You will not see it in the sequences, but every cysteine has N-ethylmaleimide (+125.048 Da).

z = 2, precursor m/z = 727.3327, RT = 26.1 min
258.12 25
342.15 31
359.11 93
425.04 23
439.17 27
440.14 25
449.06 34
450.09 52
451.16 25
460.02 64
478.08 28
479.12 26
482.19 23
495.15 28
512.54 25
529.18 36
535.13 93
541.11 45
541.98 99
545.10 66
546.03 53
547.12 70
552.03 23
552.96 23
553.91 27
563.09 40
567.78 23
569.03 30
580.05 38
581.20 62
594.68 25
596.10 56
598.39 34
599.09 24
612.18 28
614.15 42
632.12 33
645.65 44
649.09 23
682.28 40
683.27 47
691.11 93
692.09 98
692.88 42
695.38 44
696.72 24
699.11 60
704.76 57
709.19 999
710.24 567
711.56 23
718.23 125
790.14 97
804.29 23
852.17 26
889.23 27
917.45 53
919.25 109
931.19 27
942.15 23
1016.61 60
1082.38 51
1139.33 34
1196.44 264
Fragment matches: y(3) = 359.11 | y(5) = 547.12 | y(9) = 919.25 | y(10) = 1082.38 | y(10)++ = 541.98 | y(11) = 1139.33 | y(12) = 1196.44 | b(2) = 258.12 | b(5) = 535.13 | y(5)-H2O = 529.18 | b(9)-H2O = 889.23 | y(8) or b(8)-H2O = 790.14 | parent-H2O++ = 718.23
Candidate: WAGGYEGSVSTPDK (99%)
Calculated monoisotopic mass: 1452.6521 Da
Precursor error: -0.9 ppm
Backbone bonds with an ion: 6 of 13
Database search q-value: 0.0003
Measured neutral mass: 1452.651 Da

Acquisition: For digestion, trypsin was used. Data were collected with CID fragmentation on Orbitrap Fusion Lumos. Fragment tolerance: 0.5 m/z.